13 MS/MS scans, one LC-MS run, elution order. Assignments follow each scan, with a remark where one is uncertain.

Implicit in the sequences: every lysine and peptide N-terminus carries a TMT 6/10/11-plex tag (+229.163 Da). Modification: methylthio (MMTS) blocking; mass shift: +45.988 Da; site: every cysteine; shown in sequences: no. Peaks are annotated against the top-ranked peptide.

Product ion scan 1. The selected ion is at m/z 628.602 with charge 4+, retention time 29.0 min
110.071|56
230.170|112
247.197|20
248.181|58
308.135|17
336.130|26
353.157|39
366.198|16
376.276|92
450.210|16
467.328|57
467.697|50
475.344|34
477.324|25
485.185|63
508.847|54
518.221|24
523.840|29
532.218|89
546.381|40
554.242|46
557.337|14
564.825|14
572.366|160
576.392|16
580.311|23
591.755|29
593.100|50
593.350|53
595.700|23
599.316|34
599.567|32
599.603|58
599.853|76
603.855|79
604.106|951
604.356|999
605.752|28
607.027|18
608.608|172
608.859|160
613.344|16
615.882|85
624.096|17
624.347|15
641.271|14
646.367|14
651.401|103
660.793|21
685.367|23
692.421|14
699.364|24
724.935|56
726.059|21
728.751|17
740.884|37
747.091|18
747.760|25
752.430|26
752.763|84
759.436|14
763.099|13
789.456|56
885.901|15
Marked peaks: y1 (376.276); y2 (477.324); y3 (576.392); y4++ (467.328); y12+++ (646.367); b4++ (366.198); b8++ (580.311); b10++ (699.364); y5-H3PO4++ (508.847); y8-H3PO4++ (692.421); b11-H3PO4++ (740.884); p-H3PO4++++ (604.106); p-H2O++++ (624.096); p-NH3++++ (624.347); H immonium (110.071); whole tag (230.170); p-H3PO4++++ isotope (604.356)
Likeliest peptide: ESERVTVETHT(ph)KVTK
Confidence: very likely
Mods: phosphorylation on T11 | Theoretical neutral mass: 2510.3714 Da | Precursor neutral mass: 2510.379 Da

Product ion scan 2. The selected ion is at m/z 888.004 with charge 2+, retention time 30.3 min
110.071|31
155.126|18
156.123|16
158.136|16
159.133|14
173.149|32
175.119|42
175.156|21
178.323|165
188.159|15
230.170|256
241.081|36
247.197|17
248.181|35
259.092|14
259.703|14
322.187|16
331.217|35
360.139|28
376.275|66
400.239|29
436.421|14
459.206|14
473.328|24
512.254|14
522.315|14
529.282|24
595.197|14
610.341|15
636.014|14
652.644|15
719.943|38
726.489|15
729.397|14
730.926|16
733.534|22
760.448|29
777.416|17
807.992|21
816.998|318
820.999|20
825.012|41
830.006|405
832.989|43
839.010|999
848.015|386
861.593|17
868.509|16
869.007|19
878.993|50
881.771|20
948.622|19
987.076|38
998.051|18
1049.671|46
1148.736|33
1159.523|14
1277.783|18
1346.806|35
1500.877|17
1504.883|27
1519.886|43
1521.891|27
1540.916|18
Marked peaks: y1 (376.275); y2 (733.534); y3 (861.593); y4 (948.622); y5 (1049.671); y6 (1148.736); y7 (1277.783); b1 (331.217); y8-H3PO4 (1346.806); b2-H3PO4 (400.239); b3-H3PO4 (529.282); b5-H3PO4 (729.397); p-H3PO4++ (839.010); p-H2O++ (878.993); whole tag (230.170)
Likeliest peptide: TS(ph)EVTSQKK
Confidence: near certain
Mods: phosphorylation on S2 | Theoretical neutral mass: 1773.9846 Da | Precursor neutral mass: 1773.993 Da

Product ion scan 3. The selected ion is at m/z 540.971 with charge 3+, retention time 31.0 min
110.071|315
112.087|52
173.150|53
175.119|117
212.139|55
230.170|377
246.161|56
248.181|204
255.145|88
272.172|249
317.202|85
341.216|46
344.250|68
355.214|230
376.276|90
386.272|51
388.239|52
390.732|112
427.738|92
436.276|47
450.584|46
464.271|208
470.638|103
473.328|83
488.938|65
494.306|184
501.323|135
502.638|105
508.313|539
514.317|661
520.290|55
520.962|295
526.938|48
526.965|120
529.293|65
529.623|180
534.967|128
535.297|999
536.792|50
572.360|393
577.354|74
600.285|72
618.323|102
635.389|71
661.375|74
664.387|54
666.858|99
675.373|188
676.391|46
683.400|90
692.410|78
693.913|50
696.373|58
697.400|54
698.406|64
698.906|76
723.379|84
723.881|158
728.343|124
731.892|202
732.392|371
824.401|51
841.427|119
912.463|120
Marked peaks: y1 (175.119); y2 (272.172); y6++ (536.792); y7++ (618.323); b1 (386.272); b6++ (675.373); y2-NH3 (255.145); b6-NH3++ (666.858); p-H3PO4+++ (508.313); p-H2O+++ (534.967); p-NH3+++ (535.297); R-NH3 immonium (112.087); whole tag (230.170)
Likeliest peptide: RYSY(ph)LKPR
Confidence: likely
Next best: RY(ph)SYLKPR (long shot)
Localization is not certain.
Precursor neutral mass: 1619.891 Da

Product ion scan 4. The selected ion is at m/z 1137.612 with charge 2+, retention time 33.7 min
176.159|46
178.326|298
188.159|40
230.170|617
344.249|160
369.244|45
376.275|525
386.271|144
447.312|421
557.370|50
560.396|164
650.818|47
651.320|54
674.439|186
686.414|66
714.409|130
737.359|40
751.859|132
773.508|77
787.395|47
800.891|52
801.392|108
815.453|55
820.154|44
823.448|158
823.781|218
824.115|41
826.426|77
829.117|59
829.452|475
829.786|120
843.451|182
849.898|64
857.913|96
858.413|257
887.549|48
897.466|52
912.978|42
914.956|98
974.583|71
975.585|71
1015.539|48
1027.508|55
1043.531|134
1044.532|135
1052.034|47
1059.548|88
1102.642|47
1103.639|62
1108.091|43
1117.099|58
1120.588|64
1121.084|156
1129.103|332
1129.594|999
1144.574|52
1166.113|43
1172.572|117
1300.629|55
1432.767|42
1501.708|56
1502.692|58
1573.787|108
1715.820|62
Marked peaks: y1 (376.275); y2 (447.312); y3 (560.396); y4 (674.439); y5 (773.508); y6 (887.549); y7 (974.583); y8 (1102.642); b1 (386.271); b4 (714.409); b5 (843.451); b7 (1043.531); b8 (1172.572); b9 (1300.629); b9++ (650.818); b11 (1501.708); b12++ (800.891); b13++ (857.913); b5-NH3 (826.426); b6-NH3 (897.466); a3 (557.370); a4 (686.414); a5 (815.453); a7 (1015.539); a8 (1144.574); p-NH3++ (1129.103); whole tag (230.170); b9++ isotope (651.320); y7 isotope (975.585); b7 isotope (1044.532); y8 isotope (1103.639)
Likeliest peptide: RQAEEAEEQSNVNLAK
Confidence: near certain
Mods: only the fixed ones | Theoretical neutral mass: 2273.2017 Da | Precursor neutral mass: 2273.209 Da

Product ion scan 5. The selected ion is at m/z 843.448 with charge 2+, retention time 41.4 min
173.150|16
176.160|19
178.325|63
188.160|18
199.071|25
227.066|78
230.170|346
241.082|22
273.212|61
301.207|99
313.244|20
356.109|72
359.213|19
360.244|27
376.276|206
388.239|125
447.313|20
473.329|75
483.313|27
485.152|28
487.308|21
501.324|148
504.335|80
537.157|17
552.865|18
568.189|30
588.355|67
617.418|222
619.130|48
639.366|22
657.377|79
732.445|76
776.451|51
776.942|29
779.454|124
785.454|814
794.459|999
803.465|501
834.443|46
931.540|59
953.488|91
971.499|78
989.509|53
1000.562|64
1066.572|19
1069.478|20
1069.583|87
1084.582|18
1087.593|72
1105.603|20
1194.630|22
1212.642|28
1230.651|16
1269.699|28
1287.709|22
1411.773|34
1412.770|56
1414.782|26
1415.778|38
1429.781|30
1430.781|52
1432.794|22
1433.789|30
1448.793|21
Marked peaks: y1 (376.276); y2 (504.335); y3 (617.418); y4 (732.445); y6 (931.540); b1 (301.207); b2 (388.239); b3 (501.324); b4 (588.355); b8 (1069.478); y2-NH3 (487.308); y7-H3PO4 (1000.562); y8-H3PO4 (1087.593); y10-H3PO4 (1287.709); b3-H2O (483.313); b5-H3PO4 (657.377); b8-H3PO4 (971.499); b9-H3PO4 (1084.582); b10-H3PO4 (1212.642); a1 (273.212); a2 (360.244); a3 (473.329); p-H3PO4++ (794.459); p-H2O++ (834.443); whole tag (230.170)
Likeliest peptide: ASLSS(ph)QADLQK
Confidence: near certain
Mods: phosphorylation on S5 | Theoretical neutral mass: 1684.8803 Da | Precursor neutral mass: 1684.881 Da

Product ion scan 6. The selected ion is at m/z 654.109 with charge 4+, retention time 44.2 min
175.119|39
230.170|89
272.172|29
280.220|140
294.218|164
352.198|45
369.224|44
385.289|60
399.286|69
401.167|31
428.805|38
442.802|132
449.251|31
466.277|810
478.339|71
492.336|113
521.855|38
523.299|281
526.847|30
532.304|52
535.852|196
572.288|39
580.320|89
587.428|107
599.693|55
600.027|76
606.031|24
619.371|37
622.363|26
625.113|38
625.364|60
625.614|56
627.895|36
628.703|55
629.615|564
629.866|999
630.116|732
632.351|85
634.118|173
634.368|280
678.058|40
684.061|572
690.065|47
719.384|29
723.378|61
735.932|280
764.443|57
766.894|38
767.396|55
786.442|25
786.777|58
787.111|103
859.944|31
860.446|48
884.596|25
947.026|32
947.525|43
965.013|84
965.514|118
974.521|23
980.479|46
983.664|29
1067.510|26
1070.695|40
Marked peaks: y1 (175.119); y2 (272.172); y3 (369.224); y4 (466.277); y10++ (572.288); b1 (587.428); b1++ (294.218); b3++ (399.286); b4 (884.596); b4++ (442.802); b5 (983.664); b5++ (492.336); b6 (1070.695); b6++ (535.852); b8++ (627.895); b10++ (735.932); b11++ (764.443); b13+++ (599.693); b14+++ (628.703); y3-NH3 (352.198); y4-NH3 (449.251); y6-H3PO4 (632.351); y7-H3PO4 (719.384); y10-H3PO4++ (523.299); y14-H3PO4++ (723.378); y15-H3PO4++ (766.894); y17-H3PO4++ (859.944); y19-H3PO4++ (965.013); b6-H2O++ (526.847); p-H3PO4++++ (629.615); int. PSTD (401.167); whole tag (230.170); b13+++ isotope (600.027); p-H3PO4++++ isotope (629.866); p-H3PO4++++ 2nd isotope (630.116); y15-H3PO4++ isotope (767.396); y17-H3PO4++ isotope (860.446); y19-H3PO4++ isotope (965.514)
Likeliest peptide: KPLSVSPSTDGLRSPS(ph)PPPR
Confidence: likely
Next best: KPLSVSPSTDGLRS(ph)PSPPPR (long shot)
Localization is not certain.
Precursor neutral mass: 2612.407 Da

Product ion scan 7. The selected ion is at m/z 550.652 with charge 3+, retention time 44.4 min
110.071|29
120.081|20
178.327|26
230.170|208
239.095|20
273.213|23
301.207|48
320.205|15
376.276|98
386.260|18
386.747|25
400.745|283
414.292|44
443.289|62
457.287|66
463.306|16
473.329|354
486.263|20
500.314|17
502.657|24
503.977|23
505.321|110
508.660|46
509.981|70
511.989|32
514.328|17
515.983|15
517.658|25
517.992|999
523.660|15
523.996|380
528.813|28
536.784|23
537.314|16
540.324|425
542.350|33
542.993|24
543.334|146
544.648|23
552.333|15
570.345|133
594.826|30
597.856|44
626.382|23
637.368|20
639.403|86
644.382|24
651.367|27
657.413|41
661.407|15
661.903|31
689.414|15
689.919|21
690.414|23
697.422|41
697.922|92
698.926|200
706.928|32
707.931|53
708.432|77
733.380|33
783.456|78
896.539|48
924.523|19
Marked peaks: y1 (376.276); y2 (473.329); b1 (301.207); b2 (414.292); b3 (543.334); b4 (644.382); b5++ (400.745); b6++ (457.287); y3-H3PO4 (542.350); y4-H3PO4 (639.403); y4-H3PO4++ (320.205); y7-H3PO4++ (505.321); b5-NH3 (783.456); b6-NH3 (896.539); b8-H3PO4++ (540.324); a1 (273.213); p-H3PO4+++ (517.992); p-H2O+++ (544.648); whole tag (230.170)
Likeliest peptide: AIETRLPS(ph)PK
Confidence: near certain
Mods: phosphorylation on S8 | Theoretical neutral mass: 1648.9319 Da | Precursor neutral mass: 1648.934 Da

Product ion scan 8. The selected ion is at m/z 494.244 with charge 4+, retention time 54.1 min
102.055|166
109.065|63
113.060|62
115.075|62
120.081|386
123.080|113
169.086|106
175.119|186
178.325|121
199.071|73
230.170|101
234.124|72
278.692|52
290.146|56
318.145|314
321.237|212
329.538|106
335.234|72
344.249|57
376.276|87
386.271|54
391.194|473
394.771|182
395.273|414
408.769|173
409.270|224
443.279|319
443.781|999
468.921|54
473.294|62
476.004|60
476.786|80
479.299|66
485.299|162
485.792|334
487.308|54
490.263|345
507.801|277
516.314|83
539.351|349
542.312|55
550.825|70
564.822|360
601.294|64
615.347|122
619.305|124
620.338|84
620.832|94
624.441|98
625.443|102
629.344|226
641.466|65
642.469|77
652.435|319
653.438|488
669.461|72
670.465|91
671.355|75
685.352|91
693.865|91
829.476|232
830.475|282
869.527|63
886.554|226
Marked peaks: y1 (175.119); y2 (290.146); y3 (391.194); y4 (490.263); y5 (619.305); b1 (386.271); b3++ (278.692); b4 (669.461); b4++ (335.234); b5++ (408.769); y5-H2O (601.294); b3-NH3 (539.351); b4-NH3 (652.435); b6-H3PO4++ (443.279); b7-H3PO4++ (507.801); b8-H3PO4++ (564.822); b9-H3PO4++ (629.344); b10-H3PO4++ (693.865); a4 (641.466); E immonium (102.055); F immonium (120.081); whole tag (230.170)
Likeliest peptide: RIGIFS(ph)ENEEVTDR
Confidence: near certain
Mods: phosphorylation on S6 | Theoretical neutral mass: 1972.9458 Da | Precursor neutral mass: 1972.947 Da

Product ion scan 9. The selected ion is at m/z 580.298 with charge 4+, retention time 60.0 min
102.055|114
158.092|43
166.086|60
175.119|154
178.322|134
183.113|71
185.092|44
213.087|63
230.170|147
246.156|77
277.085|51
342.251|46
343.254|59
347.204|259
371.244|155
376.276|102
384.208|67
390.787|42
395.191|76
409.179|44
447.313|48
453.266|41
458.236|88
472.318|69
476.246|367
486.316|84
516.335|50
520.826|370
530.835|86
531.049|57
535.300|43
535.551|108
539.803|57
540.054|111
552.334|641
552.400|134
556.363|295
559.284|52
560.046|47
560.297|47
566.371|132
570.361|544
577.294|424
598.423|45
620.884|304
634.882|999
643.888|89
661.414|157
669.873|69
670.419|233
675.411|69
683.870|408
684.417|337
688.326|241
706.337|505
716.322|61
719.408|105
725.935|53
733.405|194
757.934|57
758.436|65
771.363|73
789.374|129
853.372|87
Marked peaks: y1 (175.119); y2 (246.156); y3 (347.204); y4 (476.246); y5 (577.294); y6 (706.337); y7 (853.372); b1 (343.254); b3 (598.423); b6++ (486.316); b9++ (683.870); b10++ (733.405); y1-NH3 (158.092); y4-H2O (458.236); y5-H2O (559.284); y6-H2O (688.326); y7-CH4SO (789.374); b7-H3PO4++ (520.826); b8-H3PO4++ (570.361); b9-H3PO4++ (634.882); b10-H3PO4++ (684.417); b11-H3PO4++ (757.934); int. M(ox)E (277.085); E immonium (102.055); whole tag (230.170); b11-H3PO4++ isotope (758.436)
Likeliest peptide: LVRPLYS(ph)VEVM(ox)ETETAR
Confidence: near certain
Mods: phosphorylation on S7 and oxidation on M11 | Theoretical neutral mass: 2317.1592 Da | Precursor neutral mass: 2317.163 Da

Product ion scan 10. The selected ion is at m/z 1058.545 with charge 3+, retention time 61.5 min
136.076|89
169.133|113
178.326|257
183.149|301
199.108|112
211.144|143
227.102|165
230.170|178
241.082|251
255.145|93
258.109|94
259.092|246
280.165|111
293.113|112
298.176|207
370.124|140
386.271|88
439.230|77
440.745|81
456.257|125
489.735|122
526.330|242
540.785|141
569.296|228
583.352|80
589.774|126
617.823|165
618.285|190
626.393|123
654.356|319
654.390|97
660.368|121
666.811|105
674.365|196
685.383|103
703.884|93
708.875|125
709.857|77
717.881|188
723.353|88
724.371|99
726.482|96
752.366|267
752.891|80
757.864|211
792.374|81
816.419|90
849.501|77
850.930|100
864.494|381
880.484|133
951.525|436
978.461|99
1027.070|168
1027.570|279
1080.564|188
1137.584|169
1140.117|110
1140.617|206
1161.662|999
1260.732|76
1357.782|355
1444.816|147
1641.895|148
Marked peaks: y4 (456.257); y6 (654.356); y8 (864.494); y9 (951.525); y11 (1161.662); y12 (1260.732); y13 (1357.782); y14 (1444.816); b1 (386.271); y2-NH3 (255.145); y4-NH3 (439.230); b3-H2O (526.330); b4-H2O (583.352); b5-H2O (654.390); b7-H2O (880.484); b7-H2O++ (440.745); b9-H2O (1080.564); b9-H2O++ (540.785); b10-H2O (1137.584); b10-H2O++ (569.296); b11-H2O++ (617.823); b12-H2O++ (674.365); b13-H2O++ (717.881); b14-H2O++ (792.374); int. PL-CO (183.149); int. PT (199.108); int. PL (211.144); int. PE (227.102); int. AEG (258.109); int. PLS-H2O (280.165); int. PLS (298.176); whole tag (230.170)
Likeliest peptide: RASGAPEAEGPLSCQSPVPISPLPTPSPR
Confidence: very likely
Mods: only the fixed ones | Theoretical neutral mass: 3172.6212 Da | Precursor neutral mass: 3172.613 Da

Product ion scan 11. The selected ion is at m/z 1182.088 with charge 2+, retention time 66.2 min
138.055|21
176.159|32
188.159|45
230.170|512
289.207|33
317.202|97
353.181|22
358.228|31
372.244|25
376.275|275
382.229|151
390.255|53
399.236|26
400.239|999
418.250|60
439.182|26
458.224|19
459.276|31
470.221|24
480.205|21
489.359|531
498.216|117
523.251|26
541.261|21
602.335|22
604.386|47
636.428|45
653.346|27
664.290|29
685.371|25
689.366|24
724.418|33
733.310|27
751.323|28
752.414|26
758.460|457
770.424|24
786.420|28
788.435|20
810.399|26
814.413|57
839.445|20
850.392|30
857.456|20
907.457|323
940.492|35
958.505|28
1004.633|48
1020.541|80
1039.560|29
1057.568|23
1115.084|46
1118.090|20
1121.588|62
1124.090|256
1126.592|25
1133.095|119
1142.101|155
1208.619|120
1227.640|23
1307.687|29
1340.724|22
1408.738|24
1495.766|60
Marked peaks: y1 (376.275); y2 (489.359); y3 (604.386); y5 (758.460); y6 (907.457); y7 (1020.541); y8 (1121.588); y9 (1208.619); y10 (1307.687); y11 (1408.738); y12 (1495.766); b1 (317.202); b2 (498.216); b2-H3PO4 (400.239); b2-H2O (480.205); b4-H2O (664.290); b5-H2O (751.323); b6-H3PO4 (770.424); b6-H2O (850.392); b7-H3PO4 (857.456); b8-H3PO4 (958.505); b9-H3PO4 (1057.568); a1 (289.207); a2 (470.221); p-H3PO4++ (1133.095); int. PSSVS (458.224); whole tag (230.170)
Likeliest peptide: ST(ph)PSSVSTVSTICPGDLK
Confidence: very likely
Next best: STPSS(ph)VSTVSTICPGDLK (long shot); STPSSVS(ph)TVSTICPGDLK (long shot)
Localization is not certain.
Mods: phosphorylation on T2 | Theoretical neutral mass: 2362.1567 Da | Precursor neutral mass: 2362.161 Da

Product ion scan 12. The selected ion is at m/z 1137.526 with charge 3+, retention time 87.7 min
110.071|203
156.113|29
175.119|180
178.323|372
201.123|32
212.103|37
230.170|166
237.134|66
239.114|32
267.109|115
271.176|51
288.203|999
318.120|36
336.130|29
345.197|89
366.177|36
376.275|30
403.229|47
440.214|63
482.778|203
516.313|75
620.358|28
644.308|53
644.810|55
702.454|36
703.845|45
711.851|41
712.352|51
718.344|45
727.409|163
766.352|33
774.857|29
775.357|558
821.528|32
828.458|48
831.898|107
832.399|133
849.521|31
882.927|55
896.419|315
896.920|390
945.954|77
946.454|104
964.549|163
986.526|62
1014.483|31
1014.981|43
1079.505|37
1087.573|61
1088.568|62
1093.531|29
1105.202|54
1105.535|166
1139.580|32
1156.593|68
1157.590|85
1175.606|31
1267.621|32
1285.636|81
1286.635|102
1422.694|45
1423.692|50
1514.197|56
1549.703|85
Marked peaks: y1 (175.119); y2 (288.203); y3 (403.229); y4 (516.313); y6 (727.409); y7 (828.458); y9 (986.526); y10 (1087.573); b1 (345.197); b2 (702.454); b3 (849.521); b4 (964.549); b4++ (482.778); b7++ (644.308); b9 (1549.703); b9++ (775.357); b10++ (831.898); b11++ (896.419); b12++ (945.954); b13++ (1014.483); y2-NH3 (271.176); y11-H3PO4 (1156.593); y12-H3PO4 (1285.636); y13-H3PO4 (1422.694); y13-H3PO4++ (711.851); b9-H2O++ (766.352); a3 (821.528); int. PN (212.103); int. VH (237.134); int. HE-CO (239.114); int. HE (267.109); int. EVH (366.177); int. PNID (440.214); int. KFD (620.358); H immonium (110.071); whole tag (230.170); b7++ isotope (644.810); y13-H3PO4++ isotope (712.352); b10++ isotope (832.399); b11++ isotope (896.920); b12++ isotope (946.454); b13++ isotope (1014.981); y10 isotope (1088.568); y11-H3PO4 isotope (1157.590); y12-H3PO4 isotope (1286.635); y13-H3PO4 isotope (1423.692)
Likeliest peptide: DKFDSCSFDLEVHES(ph)TGTTPNIDIR
Confidence: very likely
Mods: phosphorylation on S15 | Theoretical neutral mass: 3409.5613 Da | Precursor neutral mass: 3409.556 Da

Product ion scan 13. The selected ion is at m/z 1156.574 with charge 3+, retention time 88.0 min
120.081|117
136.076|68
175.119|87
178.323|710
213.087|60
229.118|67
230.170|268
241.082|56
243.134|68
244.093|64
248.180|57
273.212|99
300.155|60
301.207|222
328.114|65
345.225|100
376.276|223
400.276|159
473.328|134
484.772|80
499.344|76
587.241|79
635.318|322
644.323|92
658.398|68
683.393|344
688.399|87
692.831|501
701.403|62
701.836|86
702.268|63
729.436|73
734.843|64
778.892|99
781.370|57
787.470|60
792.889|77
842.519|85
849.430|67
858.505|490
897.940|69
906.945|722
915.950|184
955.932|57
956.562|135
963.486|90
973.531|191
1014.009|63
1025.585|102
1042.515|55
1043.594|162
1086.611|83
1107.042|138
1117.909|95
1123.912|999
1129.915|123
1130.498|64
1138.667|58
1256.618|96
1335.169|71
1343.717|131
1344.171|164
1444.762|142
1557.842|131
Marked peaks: y1 (175.119); y3 (345.225); y6 (688.399); y7 (787.470); y8 (858.505); y9 (973.531); y10 (1086.611); y13 (1343.717); y14 (1444.762); y15 (1557.842); y25++ (1344.171); b1 (301.207); b2 (400.276); b3 (499.344); b5 (781.370); b15++ (955.932); y25-H2O++ (1335.169); b5-H3PO4 (683.393); b7-H3PO4++ (484.772); b10-H3PO4++ (635.318); b11-H3PO4++ (692.831); b13-H3PO4++ (792.889); b14-H3PO4++ (849.430); b15-H3PO4++ (906.945); b16-H3PO4++ (963.486); b17-H3PO4++ (1014.009); b18-H3PO4++ (1042.515); b19-H3PO4++ (1107.042); b22-H3PO4++ (1256.618); a1 (273.212); p-H3PO4+++ (1123.912); int. LD (229.118); int. EL (243.134); int. ALD (300.155); whole tag (230.170)
Likeliest peptide: AVVS(ph)DERGEDDTVLDLTGEALDAVLTELGR
Confidence: near certain
Mods: phosphorylation on S4 | Theoretical neutral mass: 3466.6919 Da | Precursor neutral mass: 3466.700 Da

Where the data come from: Sample from Mus musculus. The protease here was trypsin. Instrument: Orbitrap Fusion Lumos.